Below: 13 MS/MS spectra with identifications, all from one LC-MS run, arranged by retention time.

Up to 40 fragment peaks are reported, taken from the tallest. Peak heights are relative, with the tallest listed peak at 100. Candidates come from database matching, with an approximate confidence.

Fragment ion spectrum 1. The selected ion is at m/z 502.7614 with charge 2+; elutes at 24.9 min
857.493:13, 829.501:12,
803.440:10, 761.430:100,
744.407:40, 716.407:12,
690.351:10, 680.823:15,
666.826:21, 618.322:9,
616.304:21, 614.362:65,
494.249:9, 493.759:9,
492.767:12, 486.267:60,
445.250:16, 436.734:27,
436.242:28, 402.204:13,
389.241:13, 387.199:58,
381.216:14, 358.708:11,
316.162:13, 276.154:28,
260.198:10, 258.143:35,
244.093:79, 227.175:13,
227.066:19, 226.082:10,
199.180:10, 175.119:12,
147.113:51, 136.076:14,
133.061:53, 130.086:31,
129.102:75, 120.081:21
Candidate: DQFKVPRD - 99%
Modifications: none
Intensity explained: 53%
Backbone bonds with an ion: 6 of 7
Ions assigned:
857.493:13 <unassigned>, 829.501:12 <unassigned>,
803.440:10 <unassigned>, 761.430:100 <y6>,
744.407:40 <y6-NH3>, 716.407:12 <unassigned>,
690.351:10 <unassigned>, 680.823:15 <unassigned>,
666.826:21 <unassigned>, 618.322:9 <b5>,
616.304:21 <unassigned>, 614.362:65 <y5>,
494.249:9 <precursor-NH3++>, 493.759:9 <precursor-H2O++>,
492.767:12 <unassigned>, 486.267:60 <y4>,
445.250:16 <y7++>, 436.734:27 <y7-NH3++>,
436.242:28 <b7++>, 402.204:13 <unassigned>,
389.241:13 <unassigned>, 387.199:58 <y3>,
381.216:14 <y6++>, 358.708:11 <unassigned>,
316.162:13 <unassigned>, 276.154:28 <unassigned>,
260.198:10 <unassigned>, 258.143:35 <unassigned>,
244.093:79 <b2>, 227.175:13 <unassigned>,
227.066:19 <b2-NH3>, 226.082:10 <b2-H2O>,
199.180:10 <unassigned>, 175.119:12 <unassigned>,
147.113:51 <unassigned>, 136.076:14 <unassigned>,
133.061:53 <unassigned>, 130.086:31 <unassigned>,
129.102:75 <unassigned>, 120.081:21 <imm. F>

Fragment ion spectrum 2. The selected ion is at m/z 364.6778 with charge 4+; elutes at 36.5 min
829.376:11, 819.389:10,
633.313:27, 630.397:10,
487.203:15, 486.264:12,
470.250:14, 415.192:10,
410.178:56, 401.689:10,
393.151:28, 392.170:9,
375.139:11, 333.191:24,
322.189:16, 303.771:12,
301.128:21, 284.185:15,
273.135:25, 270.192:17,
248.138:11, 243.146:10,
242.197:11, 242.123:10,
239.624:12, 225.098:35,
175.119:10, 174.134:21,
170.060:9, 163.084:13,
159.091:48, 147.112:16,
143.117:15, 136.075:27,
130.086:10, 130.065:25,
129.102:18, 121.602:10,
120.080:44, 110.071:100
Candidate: HSQGINWYHWK - 99%
Modifications: none
Intensity explained: 59%
Backbone bonds with an ion: 7 of 10
Ions assigned:
829.376:11 <unassigned>, 819.389:10 <y5>,
633.313:27 <y4>, 630.397:10 <unassigned>,
487.203:15 <unassigned>, 486.264:12 <unassigned>,
470.250:14 <y3>, 415.192:10 <unassigned>,
410.178:56 <b4>, 401.689:10 <y5-NH3++>,
393.151:28 <b4-NH3>, 392.170:9 <b4-H2O>,
375.139:11 <unassigned>, 333.191:24 <y2>,
322.189:16 <unassigned>, 303.771:12 <unassigned>,
301.128:21 <internal-NW>, 284.185:15 <unassigned>,
273.135:25 <internal-NW-CO>, 270.192:17 <unassigned>,
248.138:11 <unassigned>, 243.146:10 <unassigned>,
242.197:11 <unassigned>, 242.123:10 <unassigned>,
239.624:12 <unassigned>, 225.098:35 <b2>,
175.119:10 <unassigned>, 174.134:21 <unassigned>,
170.060:9 <unassigned>, 163.084:13 <unassigned>,
159.091:48 <imm. W>, 147.112:16 <y1>,
143.117:15 <unassigned>, 136.075:27 <imm. Y>,
130.086:10 <y1-NH3>, 130.065:25 <unassigned>,
129.102:18 <y1-H2O>, 121.602:10 <unassigned>,
120.080:44 <unassigned>, 110.071:100 <imm. H>

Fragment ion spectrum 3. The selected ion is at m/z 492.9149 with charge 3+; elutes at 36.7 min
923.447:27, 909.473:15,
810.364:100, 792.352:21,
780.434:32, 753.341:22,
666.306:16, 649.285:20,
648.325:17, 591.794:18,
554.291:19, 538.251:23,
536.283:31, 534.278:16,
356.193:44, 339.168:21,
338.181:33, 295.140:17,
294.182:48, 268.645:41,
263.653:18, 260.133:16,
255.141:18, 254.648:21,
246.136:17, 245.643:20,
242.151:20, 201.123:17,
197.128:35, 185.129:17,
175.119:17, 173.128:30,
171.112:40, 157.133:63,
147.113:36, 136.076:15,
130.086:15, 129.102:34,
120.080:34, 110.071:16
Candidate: QINPTLGSQEDFK - 99%
Modifications: none
Intensity explained: 56%
Backbone bonds with an ion: 9 of 12
Taxon: Mus musculus
Ions assigned:
923.447:27 <y8>, 909.473:15 <unassigned>,
810.364:100 <y7>, 792.352:21 <y7-H2O>,
780.434:32 <unassigned>, 753.341:22 <y6>,
666.306:16 <y5>, 649.285:20 <y5-NH3>,
648.325:17 <unassigned>, 591.794:18 <unassigned>,
554.291:19 <b5>, 538.251:23 <y4>,
536.283:31 <b5-H2O>, 534.278:16 <unassigned>,
356.193:44 <b3>, 339.168:21 <b3-NH3>,
338.181:33 <b3-H2O>, 295.140:17 <unassigned>,
294.182:48 <y2>, 268.645:41 <unassigned>,
263.653:18 <unassigned>, 260.133:16 <unassigned>,
255.141:18 <unassigned>, 254.648:21 <unassigned>,
246.136:17 <unassigned>, 245.643:20 <unassigned>,
242.151:20 <b2>, 201.123:17 <unassigned>,
197.128:35 <unassigned>, 185.129:17 <unassigned>,
175.119:17 <unassigned>, 173.128:30 <unassigned>,
171.112:40 <internal-LG>, 157.133:63 <unassigned>,
147.113:36 <y1>, 136.076:15 <unassigned>,
130.086:15 <y1-NH3>, 129.102:34 <y1-H2O>,
120.080:34 <imm. F>, 110.071:16 <unassigned>

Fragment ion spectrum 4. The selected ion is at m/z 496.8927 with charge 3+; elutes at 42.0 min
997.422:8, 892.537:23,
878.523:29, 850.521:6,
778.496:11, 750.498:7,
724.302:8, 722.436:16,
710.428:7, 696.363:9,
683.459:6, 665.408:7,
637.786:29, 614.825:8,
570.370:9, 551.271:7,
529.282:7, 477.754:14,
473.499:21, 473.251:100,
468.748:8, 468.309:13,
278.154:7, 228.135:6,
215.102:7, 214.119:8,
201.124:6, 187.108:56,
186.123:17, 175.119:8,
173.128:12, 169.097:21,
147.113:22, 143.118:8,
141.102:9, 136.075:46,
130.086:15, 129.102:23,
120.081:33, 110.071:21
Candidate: DVYRGMTDC[+57.0215]LMK - 90%
Modifications: carbamidomethylation on C9
Intensity explained: 31%
Backbone bonds with an ion: 4 of 11
Taxon: Mus musculus
Ions assigned:
997.422:8 <unassigned>, 892.537:23 <unassigned>,
878.523:29 <unassigned>, 850.521:6 <unassigned>,
778.496:11 <unassigned>, 750.498:7 <unassigned>,
724.302:8 <unassigned>, 722.436:16 <unassigned>,
710.428:7 <unassigned>, 696.363:9 <unassigned>,
683.459:6 <unassigned>, 665.408:7 <unassigned>,
637.786:29 <y10++>, 614.825:8 <unassigned>,
570.370:9 <unassigned>, 551.271:7 <y4>,
529.282:7 <unassigned>, 477.754:14 <unassigned>,
473.499:21 <unassigned>, 473.251:100 <unassigned>,
468.748:8 <unassigned>, 468.309:13 <unassigned>,
278.154:7 <y2>, 228.135:6 <unassigned>,
215.102:7 <b2>, 214.119:8 <unassigned>,
201.124:6 <unassigned>, 187.108:56 <a2>,
186.123:17 <unassigned>, 175.119:8 <unassigned>,
173.128:12 <unassigned>, 169.097:21 <unassigned>,
147.113:22 <y1>, 143.118:8 <unassigned>,
141.102:9 <unassigned>, 136.075:46 <imm. Y>,
130.086:15 <y1-NH3>, 129.102:23 <y1-H2O>,
120.081:33 <unassigned>, 110.071:21 <unassigned>

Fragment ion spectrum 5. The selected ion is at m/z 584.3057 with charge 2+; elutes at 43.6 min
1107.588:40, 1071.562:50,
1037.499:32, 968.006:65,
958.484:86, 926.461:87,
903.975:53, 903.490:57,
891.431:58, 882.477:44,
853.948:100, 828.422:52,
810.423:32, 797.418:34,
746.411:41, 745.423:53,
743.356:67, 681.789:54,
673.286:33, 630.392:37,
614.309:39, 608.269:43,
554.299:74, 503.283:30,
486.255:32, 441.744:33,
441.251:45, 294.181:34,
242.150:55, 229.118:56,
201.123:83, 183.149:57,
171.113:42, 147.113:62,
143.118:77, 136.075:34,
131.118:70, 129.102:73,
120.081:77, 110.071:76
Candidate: LQEQEVFFK - 99%
Modifications: none
Intensity explained: 23%
Backbone bonds with an ion: 5 of 8
Ions assigned:
1107.588:40 <unassigned>, 1071.562:50 <unassigned>,
1037.499:32 <y8-NH3>, 968.006:65 <unassigned>,
958.484:86 <unassigned>, 926.461:87 <y7>,
903.975:53 <unassigned>, 903.490:57 <unassigned>,
891.431:58 <unassigned>, 882.477:44 <unassigned>,
853.948:100 <unassigned>, 828.422:52 <unassigned>,
810.423:32 <unassigned>, 797.418:34 <y6>,
746.411:41 <unassigned>, 745.423:53 <unassigned>,
743.356:67 <unassigned>, 681.789:54 <unassigned>,
673.286:33 <unassigned>, 630.392:37 <unassigned>,
614.309:39 <unassigned>, 608.269:43 <unassigned>,
554.299:74 <unassigned>, 503.283:30 <unassigned>,
486.255:32 <unassigned>, 441.744:33 <unassigned>,
441.251:45 <y3>, 294.181:34 <y2>,
242.150:55 <b2>, 229.118:56 <unassigned>,
201.123:83 <unassigned>, 183.149:57 <unassigned>,
171.113:42 <unassigned>, 147.113:62 <y1>,
143.118:77 <unassigned>, 136.075:34 <unassigned>,
131.118:70 <unassigned>, 129.102:73 <y1-H2O>,
120.081:77 <imm. F>, 110.071:76 <unassigned>

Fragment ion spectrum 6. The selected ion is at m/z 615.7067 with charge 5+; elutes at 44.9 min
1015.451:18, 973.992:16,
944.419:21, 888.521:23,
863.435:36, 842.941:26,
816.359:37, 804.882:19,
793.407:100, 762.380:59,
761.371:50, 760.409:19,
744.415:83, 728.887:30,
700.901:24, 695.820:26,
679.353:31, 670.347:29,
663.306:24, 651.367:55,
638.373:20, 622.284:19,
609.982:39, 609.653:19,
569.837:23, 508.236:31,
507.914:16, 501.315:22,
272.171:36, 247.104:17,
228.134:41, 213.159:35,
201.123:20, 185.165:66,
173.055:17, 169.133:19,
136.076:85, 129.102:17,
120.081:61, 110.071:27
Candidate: RFQELQRNPSTVEVFDLAQSNSEHSR - 90%
Modifications: none
Intensity explained: 35%
Backbone bonds with an ion: 9 of 25
Taxon: Mus musculus
Ions assigned:
1015.451:18 <y9>, 973.992:16 <b16++>,
944.419:21 <y8>, 888.521:23 <unassigned>,
863.435:36 <unassigned>, 842.941:26 <b14++>,
816.359:37 <y7>, 804.882:19 <unassigned>,
793.407:100 <b13++>, 762.380:59 <unassigned>,
761.371:50 <unassigned>, 760.409:19 <unassigned>,
744.415:83 <unassigned>, 728.887:30 <b12++>,
700.901:24 <unassigned>, 695.820:26 <y12++>,
679.353:31 <b11++>, 670.347:29 <b11-H2O++>,
663.306:24 <unassigned>, 651.367:55 <unassigned>,
638.373:20 <unassigned>, 622.284:19 <y11++>,
609.982:39 <unassigned>, 609.653:19 <unassigned>,
569.837:23 <unassigned>, 508.236:31 <y9++>,
507.914:16 <unassigned>, 501.315:22 <unassigned>,
272.171:36 <unassigned>, 247.104:17 <unassigned>,
228.134:41 <unassigned>, 213.159:35 <unassigned>,
201.123:20 <unassigned>, 185.165:66 <unassigned>,
173.055:17 <unassigned>, 169.133:19 <unassigned>,
136.076:85 <unassigned>, 129.102:17 <unassigned>,
120.081:61 <imm. F>, 110.071:27 <imm. H>

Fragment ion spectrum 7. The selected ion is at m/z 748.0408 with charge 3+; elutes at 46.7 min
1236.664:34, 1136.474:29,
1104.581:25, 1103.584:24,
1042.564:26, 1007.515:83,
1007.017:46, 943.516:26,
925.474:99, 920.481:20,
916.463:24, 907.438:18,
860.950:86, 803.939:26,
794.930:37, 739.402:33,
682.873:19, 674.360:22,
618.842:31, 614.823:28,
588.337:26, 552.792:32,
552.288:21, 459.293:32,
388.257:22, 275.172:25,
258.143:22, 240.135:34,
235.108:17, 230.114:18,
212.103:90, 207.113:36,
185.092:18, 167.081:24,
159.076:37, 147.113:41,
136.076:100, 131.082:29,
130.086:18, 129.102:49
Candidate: ASAYEDQLQGHVQQVEALQK - 99%
Modifications: none
Intensity explained: 77%
Backbone bonds with an ion: 13 of 19
Ions assigned:
1236.664:34 <y11>, 1136.474:29 <unassigned>,
1104.581:25 <unassigned>, 1103.584:24 <unassigned>,
1042.564:26 <unassigned>, 1007.515:83 <y17++ M+1>,
1007.017:46 <y17++>, 943.516:26 <y8>,
925.474:99 <y16++>, 920.481:20 <unassigned>,
916.463:24 <y16-H2O++>, 907.438:18 <unassigned>,
860.950:86 <y15++>, 803.939:26 <unassigned>,
794.930:37 <y14-NH3++>, 739.402:33 <y13++>,
682.873:19 <y12++>, 674.360:22 <y12-NH3++>,
618.842:31 <y11++>, 614.823:28 <unassigned>,
588.337:26 <y5>, 552.792:32 <unassigned>,
552.288:21 <unassigned>, 459.293:32 <y4>,
388.257:22 <y3>, 275.172:25 <y2>,
258.143:22 <y2-NH3>, 240.135:34 <unassigned>,
235.108:17 <internal-AY>, 230.114:18 <b3>,
212.103:90 <b3-H2O>, 207.113:36 <internal-AY-CO>,
185.092:18 <unassigned>, 167.081:24 <unassigned>,
159.076:37 <b2>, 147.113:41 <y1>,
136.076:100 <imm. Y>, 131.082:29 <a2>,
130.086:18 <y1-NH3>, 129.102:49 <y1-H2O>

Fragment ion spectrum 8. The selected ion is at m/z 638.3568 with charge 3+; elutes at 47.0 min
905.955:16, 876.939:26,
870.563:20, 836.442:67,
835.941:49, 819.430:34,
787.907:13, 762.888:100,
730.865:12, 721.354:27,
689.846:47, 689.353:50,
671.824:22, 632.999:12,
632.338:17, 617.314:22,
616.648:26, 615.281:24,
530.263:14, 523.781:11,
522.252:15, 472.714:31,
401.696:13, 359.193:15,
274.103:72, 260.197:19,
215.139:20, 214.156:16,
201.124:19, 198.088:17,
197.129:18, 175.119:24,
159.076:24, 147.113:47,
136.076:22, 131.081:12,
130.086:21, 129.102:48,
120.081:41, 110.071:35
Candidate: KGTM[+15.9949]TTGHNVADLVVILK - 90%
Modifications: oxidation on M4
Intensity explained: 27%
Backbone bonds with an ion: 7 of 17
Taxon: Homo sapiens
Ions assigned:
905.955:16 <unassigned>, 876.939:26 <unassigned>,
870.563:20 <y8>, 836.442:67 <unassigned>,
835.941:49 <unassigned>, 819.430:34 <unassigned>,
787.907:13 <unassigned>, 762.888:100 <unassigned>,
730.865:12 <unassigned>, 721.354:27 <b14++>,
689.846:47 <unassigned>, 689.353:50 <unassigned>,
671.824:22 <b13++>, 632.999:12 <unassigned>,
632.338:17 <unassigned>, 617.314:22 <unassigned>,
616.648:26 <unassigned>, 615.281:24 <b12++>,
530.263:14 <unassigned>, 523.781:11 <unassigned>,
522.252:15 <b10++>, 472.714:31 <b9++>,
401.696:13 <unassigned>, 359.193:15 <unassigned>,
274.103:72 <unassigned>, 260.197:19 <y2>,
215.139:20 <unassigned>, 214.156:16 <unassigned>,
201.124:19 <unassigned>, 198.088:17 <unassigned>,
197.129:18 <unassigned>, 175.119:24 <unassigned>,
159.076:24 <unassigned>, 147.113:47 <y1>,
136.076:22 <unassigned>, 131.081:12 <unassigned>,
130.086:21 <y1-NH3>, 129.102:48 <y1-H2O>,
120.081:41 <unassigned>, 110.071:35 <imm. H>

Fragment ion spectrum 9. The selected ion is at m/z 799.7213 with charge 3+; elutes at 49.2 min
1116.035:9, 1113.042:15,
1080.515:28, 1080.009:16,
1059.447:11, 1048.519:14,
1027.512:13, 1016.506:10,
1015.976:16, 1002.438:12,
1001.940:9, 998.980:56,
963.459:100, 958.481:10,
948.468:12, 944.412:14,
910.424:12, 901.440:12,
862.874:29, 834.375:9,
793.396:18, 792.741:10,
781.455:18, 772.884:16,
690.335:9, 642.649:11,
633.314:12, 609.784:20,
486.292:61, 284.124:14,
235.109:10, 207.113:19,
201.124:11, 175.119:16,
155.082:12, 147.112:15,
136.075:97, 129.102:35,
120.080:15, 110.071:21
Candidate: ATEVAPQDFYQRFPSTETGPR - 90%
Modifications: none
Intensity explained: 44%
Backbone bonds with an ion: 6 of 20
Taxon: Mus musculus
Ions assigned:
1116.035:9 <unassigned>, 1113.042:15 <y19++>,
1080.515:28 <unassigned>, 1080.009:16 <unassigned>,
1059.447:11 <unassigned>, 1048.519:14 <y18++>,
1027.512:13 <unassigned>, 1016.506:10 <unassigned>,
1015.976:16 <unassigned>, 1002.438:12 <unassigned>,
1001.940:9 <unassigned>, 998.980:56 <y17++>,
963.459:100 <y16++>, 958.481:10 <unassigned>,
948.468:12 <unassigned>, 944.412:14 <unassigned>,
910.424:12 <unassigned>, 901.440:12 <unassigned>,
862.874:29 <unassigned>, 834.375:9 <unassigned>,
793.396:18 <y13++>, 792.741:10 <unassigned>,
781.455:18 <unassigned>, 772.884:16 <unassigned>,
690.335:9 <unassigned>, 642.649:11 <unassigned>,
633.314:12 <unassigned>, 609.784:20 <unassigned>,
486.292:61 <unassigned>, 284.124:14 <b3-H2O>,
235.109:10 <unassigned>, 207.113:19 <y4-NH3++>,
201.124:11 <unassigned>, 175.119:16 <y1>,
155.082:12 <b2-H2O>, 147.112:15 <unassigned>,
136.075:97 <imm. Y>, 129.102:35 <unassigned>,
120.080:15 <imm. F>, 110.071:21 <unassigned>

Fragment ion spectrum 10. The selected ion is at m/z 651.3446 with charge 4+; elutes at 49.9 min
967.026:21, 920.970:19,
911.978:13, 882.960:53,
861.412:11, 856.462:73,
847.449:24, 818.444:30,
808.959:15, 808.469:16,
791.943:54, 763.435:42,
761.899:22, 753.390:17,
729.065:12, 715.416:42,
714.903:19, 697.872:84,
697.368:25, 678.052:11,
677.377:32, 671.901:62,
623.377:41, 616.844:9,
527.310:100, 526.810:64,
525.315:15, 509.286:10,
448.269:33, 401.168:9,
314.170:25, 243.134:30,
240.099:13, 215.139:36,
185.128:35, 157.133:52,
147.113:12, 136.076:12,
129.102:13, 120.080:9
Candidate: STTEPGPPGYSVSPPVPGRSPGLPIR - 90%
Modifications: none
Intensity explained: 21%
Backbone bonds with an ion: 7 of 25
Taxon: Mus musculus
Ions assigned:
967.026:21 <y19++>, 920.970:19 <unassigned>,
911.978:13 <unassigned>, 882.960:53 <unassigned>,
861.412:11 <unassigned>, 856.462:73 <unassigned>,
847.449:24 <unassigned>, 818.444:30 <unassigned>,
808.959:15 <unassigned>, 808.469:16 <y16++>,
791.943:54 <unassigned>, 763.435:42 <unassigned>,
761.899:22 <unassigned>, 753.390:17 <unassigned>,
729.065:12 <unassigned>, 715.416:42 <y14++>,
714.903:19 <unassigned>, 697.872:84 <unassigned>,
697.368:25 <unassigned>, 678.052:11 <unassigned>,
677.377:32 <y20+++>, 671.901:62 <y13++>,
623.377:41 <y12++>, 616.844:9 <unassigned>,
527.310:100 <unassigned>, 526.810:64 <unassigned>,
525.315:15 <y10++>, 509.286:10 <unassigned>,
448.269:33 <unassigned>, 401.168:9 <b4-H2O>,
314.170:25 <unassigned>, 243.134:30 <unassigned>,
240.099:13 <unassigned>, 215.139:36 <unassigned>,
185.128:35 <unassigned>, 157.133:52 <unassigned>,
147.113:12 <unassigned>, 136.076:12 <imm. Y>,
129.102:13 <unassigned>, 120.080:9 <unassigned>

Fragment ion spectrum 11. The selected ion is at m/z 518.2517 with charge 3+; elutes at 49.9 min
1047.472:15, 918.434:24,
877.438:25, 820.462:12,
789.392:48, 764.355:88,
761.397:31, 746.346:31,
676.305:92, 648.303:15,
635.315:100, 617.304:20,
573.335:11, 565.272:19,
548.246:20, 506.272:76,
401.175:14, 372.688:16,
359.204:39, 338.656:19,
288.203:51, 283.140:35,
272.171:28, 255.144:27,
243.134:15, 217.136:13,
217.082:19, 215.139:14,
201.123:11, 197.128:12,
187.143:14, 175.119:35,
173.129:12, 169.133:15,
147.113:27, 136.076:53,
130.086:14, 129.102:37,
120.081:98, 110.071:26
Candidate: DERFQLEEFSPR - 99%
Modifications: none
Intensity explained: 69%
Backbone bonds with an ion: 9 of 11
Ions assigned:
1047.472:15 <b8>, 918.434:24 <b7>,
877.438:25 <y7>, 820.462:12 <unassigned>,
789.392:48 <b6>, 764.355:88 <y6>,
761.397:31 <a6>, 746.346:31 <y6-H2O>,
676.305:92 <b5>, 648.303:15 <unassigned>,
635.315:100 <y5>, 617.304:20 <y5-H2O>,
573.335:11 <unassigned>, 565.272:19 <unassigned>,
548.246:20 <b4>, 506.272:76 <y4>,
401.175:14 <b3>, 372.688:16 <unassigned>,
359.204:39 <y3>, 338.656:19 <b5++>,
288.203:51 <unassigned>, 283.140:35 <unassigned>,
272.171:28 <y2>, 255.144:27 <y2-NH3>,
243.134:15 <internal-LE>, 217.136:13 <unassigned>,
217.082:19 <a2>, 215.139:14 <internal-LE-CO>,
201.123:11 <unassigned>, 197.128:12 <unassigned>,
187.143:14 <unassigned>, 175.119:35 <y1>,
173.129:12 <unassigned>, 169.133:15 <unassigned>,
147.113:27 <unassigned>, 136.076:53 <unassigned>,
130.086:14 <unassigned>, 129.102:37 <unassigned>,
120.081:98 <imm. F>, 110.071:26 <unassigned>

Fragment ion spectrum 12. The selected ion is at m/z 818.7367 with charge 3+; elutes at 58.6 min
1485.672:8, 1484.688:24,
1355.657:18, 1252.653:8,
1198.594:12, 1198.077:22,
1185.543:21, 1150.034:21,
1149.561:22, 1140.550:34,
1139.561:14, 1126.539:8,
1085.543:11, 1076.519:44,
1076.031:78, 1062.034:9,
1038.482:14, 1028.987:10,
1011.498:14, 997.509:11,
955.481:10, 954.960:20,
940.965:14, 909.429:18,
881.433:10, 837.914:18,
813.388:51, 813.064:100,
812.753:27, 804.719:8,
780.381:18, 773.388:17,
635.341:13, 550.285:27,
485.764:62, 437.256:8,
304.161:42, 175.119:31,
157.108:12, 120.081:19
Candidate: RQLPFRGDEGIFEESFIEER - 99%
Modifications: none
Intensity explained: 78%
Backbone bonds with an ion: 14 of 19
Ions assigned:
1485.672:8 <unassigned>, 1484.688:24 <y12>,
1355.657:18 <y11>, 1252.653:8 <b11-NH3>,
1198.594:12 <unassigned>, 1198.077:22 <unassigned>,
1185.543:21 <y9>, 1150.034:21 <unassigned>,
1149.561:22 <y19++>, 1140.550:34 <b19++>,
1139.561:14 <b10-NH3>, 1126.539:8 <unassigned>,
1085.543:11 <y18++>, 1076.519:44 <y18-H2O++>,
1076.031:78 <b18++>, 1062.034:9 <unassigned>,
1038.482:14 <y8>, 1028.987:10 <y17++>,
1011.498:14 <b17++>, 997.509:11 <unassigned>,
955.481:10 <unassigned>, 954.960:20 <b16++>,
940.965:14 <unassigned>, 909.429:18 <y7>,
881.433:10 <b15++>, 837.914:18 <b14++>,
813.388:51 <unassigned>, 813.064:100 <precursor-NH3+++>,
812.753:27 <unassigned>, 804.719:8 <unassigned>,
780.381:18 <y6>, 773.388:17 <b13++>,
635.341:13 <b11++>, 550.285:27 <b9++>,
485.764:62 <b8++>, 437.256:8 <unassigned>,
304.161:42 <y2>, 175.119:31 <y1>,
157.108:12 <y1-H2O>, 120.081:19 <imm. F>

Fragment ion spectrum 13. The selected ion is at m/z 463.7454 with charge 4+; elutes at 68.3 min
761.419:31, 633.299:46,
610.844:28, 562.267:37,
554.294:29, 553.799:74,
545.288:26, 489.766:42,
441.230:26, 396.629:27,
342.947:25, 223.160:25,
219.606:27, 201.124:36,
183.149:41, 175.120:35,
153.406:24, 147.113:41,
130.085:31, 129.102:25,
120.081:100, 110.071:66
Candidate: RFEEALQSIFNRWR - 90%
Modifications: none
Intensity explained: 47%
Backbone bonds with an ion: 5 of 13
Taxon: Mus musculus
Ions assigned:
761.419:31 <unassigned>, 633.299:46 <b5>,
610.844:28 <unassigned>, 562.267:37 <b4>,
554.294:29 <unassigned>, 553.799:74 <y8++>,
545.288:26 <y8-NH3++>, 489.766:42 <y7++>,
441.230:26 <unassigned>, 396.629:27 <unassigned>,
342.947:25 <unassigned>, 223.160:25 <unassigned>,
219.606:27 <unassigned>, 201.124:36 <internal-SI>,
183.149:41 <unassigned>, 175.120:35 <y1>,
153.406:24 <unassigned>, 147.113:41 <unassigned>,
130.085:31 <unassigned>, 129.102:25 <unassigned>,
120.081:100 <imm. F>, 110.071:66 <unassigned>

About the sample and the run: The study covers Homo sapiens and Mus musculus. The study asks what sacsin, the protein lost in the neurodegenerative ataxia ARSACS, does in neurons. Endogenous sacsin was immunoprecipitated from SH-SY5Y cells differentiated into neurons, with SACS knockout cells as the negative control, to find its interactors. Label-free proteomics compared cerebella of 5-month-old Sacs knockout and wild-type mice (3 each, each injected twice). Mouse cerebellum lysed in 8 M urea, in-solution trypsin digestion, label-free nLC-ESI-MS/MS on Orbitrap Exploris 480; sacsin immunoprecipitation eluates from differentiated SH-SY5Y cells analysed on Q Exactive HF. Recorded for this sample: strain: C57BL/6; material: cerebellum; genotype: Sacs knockout; extract: whole tissue lysate (8 M urea); method: Orbitrap Exploris 480. The protein sample was treated with trypsin for digestion. Acquired with HCD fragmentation.